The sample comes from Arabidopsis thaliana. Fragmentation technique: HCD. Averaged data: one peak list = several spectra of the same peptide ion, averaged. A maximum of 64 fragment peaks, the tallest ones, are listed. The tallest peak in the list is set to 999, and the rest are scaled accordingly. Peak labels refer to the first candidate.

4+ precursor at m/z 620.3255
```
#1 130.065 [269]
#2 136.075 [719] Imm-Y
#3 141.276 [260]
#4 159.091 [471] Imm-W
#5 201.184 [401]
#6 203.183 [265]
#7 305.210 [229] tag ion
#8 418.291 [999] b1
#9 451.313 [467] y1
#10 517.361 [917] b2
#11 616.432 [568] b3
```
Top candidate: (+304.21)-LVVLDMYTQWC(+57.02)GPC(+57.02)K(+304.21)
Estimated confidence: 45%
Next best: (+304.21)-IVVLDMYTQWC(+57.02)GPC(+57.02)K(+304.21) - 45%
I/L variants: identical fragment masses.